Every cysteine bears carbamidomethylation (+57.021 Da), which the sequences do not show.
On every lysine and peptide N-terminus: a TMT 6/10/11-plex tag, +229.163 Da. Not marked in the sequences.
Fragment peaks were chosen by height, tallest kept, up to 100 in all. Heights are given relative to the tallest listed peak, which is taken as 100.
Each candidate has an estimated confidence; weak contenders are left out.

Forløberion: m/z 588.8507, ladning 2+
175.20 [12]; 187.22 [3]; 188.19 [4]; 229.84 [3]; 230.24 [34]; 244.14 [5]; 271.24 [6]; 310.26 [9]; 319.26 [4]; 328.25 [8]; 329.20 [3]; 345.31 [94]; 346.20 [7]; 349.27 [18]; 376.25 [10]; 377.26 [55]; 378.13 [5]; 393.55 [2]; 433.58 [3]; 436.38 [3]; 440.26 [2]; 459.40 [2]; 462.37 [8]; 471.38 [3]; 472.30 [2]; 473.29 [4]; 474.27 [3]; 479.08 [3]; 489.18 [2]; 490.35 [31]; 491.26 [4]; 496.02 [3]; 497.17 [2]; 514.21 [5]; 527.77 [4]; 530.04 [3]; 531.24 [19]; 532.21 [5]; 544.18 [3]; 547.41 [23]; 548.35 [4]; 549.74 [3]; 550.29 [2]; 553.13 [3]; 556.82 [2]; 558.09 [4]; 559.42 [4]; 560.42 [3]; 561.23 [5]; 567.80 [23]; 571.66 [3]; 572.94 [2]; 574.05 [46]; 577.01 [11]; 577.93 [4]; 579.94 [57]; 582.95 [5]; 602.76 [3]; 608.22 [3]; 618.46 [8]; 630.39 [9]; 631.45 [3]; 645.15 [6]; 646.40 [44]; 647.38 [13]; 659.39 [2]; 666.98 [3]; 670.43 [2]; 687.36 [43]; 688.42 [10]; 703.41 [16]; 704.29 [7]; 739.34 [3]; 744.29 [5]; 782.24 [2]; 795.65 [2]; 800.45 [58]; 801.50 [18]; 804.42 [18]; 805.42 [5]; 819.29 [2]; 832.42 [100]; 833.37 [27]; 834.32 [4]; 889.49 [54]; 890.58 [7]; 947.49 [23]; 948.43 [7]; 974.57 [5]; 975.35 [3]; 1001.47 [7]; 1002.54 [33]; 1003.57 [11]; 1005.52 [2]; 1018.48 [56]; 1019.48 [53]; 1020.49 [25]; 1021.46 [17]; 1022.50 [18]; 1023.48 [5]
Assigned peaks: 175.20 y1, 345.31 y3, 531.24 y5, 630.39 y6, 687.36 y7, 800.45 y8, 377.26 b1, 490.35 b2, 547.41 b3, 646.40 b4, 703.41 b5, 832.42 b6, 889.49 b7, 1002.54 b8, 514.21 y5-NH3, 349.27 a1, 462.37 a2, 618.46 a4, 579.94 prec-H2O(2+), 378.13 b1+i, 491.26 b2+i, 532.21 y5+i, 548.35 b3+i, 631.45 y6+i, 647.38 b4+i, 688.42 y7+i, 704.29 b5+i, 801.50 y8+i, 833.37 b6+i, 890.58 b7+i, 1003.57 b8+i
Top hit: FIGVGEGIR [99%]
PTMs: only the fixed ones | Chemical formula: C51[13C]4H90N13[15N]O14 | Calculated mass: 1175.6865 Da | Precursor error: +0.3 ppm | Share of listed intensity explained: 60% | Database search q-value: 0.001 | Source protein: Signal recognition particle-docking protein FtsY (ftsY, B1X4I1) | Residues: 413-421 | Neutral mass: 1175.687 Da | Residues whose order the peaks leave open: none

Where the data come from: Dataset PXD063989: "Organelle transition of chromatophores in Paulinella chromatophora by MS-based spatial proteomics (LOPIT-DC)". organism=Paulinella chromatophora. Enzyme used for proteolysis: trypsin. Mass spectrometer: Orbitrap Fusion Lumos. Fragmentation method: CID. Expect fragment mass errors of up to 0.5 m/z.